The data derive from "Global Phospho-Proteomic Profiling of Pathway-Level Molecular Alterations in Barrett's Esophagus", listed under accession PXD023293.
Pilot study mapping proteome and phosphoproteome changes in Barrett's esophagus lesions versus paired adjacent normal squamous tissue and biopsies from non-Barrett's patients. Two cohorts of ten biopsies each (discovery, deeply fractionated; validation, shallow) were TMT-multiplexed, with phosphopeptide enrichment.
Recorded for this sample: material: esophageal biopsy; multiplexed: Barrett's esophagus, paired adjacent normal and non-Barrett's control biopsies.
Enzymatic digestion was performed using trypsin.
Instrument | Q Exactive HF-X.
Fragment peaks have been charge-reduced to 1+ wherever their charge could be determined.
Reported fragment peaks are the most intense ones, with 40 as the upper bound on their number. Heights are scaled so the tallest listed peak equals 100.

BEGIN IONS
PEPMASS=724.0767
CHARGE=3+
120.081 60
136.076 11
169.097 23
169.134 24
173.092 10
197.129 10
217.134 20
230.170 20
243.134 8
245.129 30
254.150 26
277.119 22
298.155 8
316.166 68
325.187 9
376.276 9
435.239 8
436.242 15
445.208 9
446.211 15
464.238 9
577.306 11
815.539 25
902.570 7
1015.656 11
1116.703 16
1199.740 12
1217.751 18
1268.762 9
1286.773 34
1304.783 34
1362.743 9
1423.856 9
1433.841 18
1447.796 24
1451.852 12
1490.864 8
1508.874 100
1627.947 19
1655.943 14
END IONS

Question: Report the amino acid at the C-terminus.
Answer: T, that is, threonine.

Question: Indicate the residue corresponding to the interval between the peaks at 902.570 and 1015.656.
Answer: That is a gap of 113.086, so it matches leucine or isoleucine (L/I) (residue mass 113.084).

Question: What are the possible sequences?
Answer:
- [TMT6plex]-K[TMT6plex]LDSLTTSFGFPVGAAT (99%)

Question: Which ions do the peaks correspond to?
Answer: immonium F 120.081 | int PV-CO 169.134 | y2-H2O 173.092 | int PV 197.129 | int FP-CO 217.134 | intact tag 230.170 | int FP 245.129 | int PVG 254.150 | int PVGA 325.187 | b3 815.539 | b4 902.570 | b5 1015.656 | b6 1116.703 | b7-H2O 1199.740 | b7 1217.751 | b8-H2O 1286.773 | b8 1304.783 | a9 1423.856 | b9-H2O 1433.841 | b9 1451.852 | b10-H2O 1490.864 | b10 1508.874 | a11 1627.947 | b11 1655.943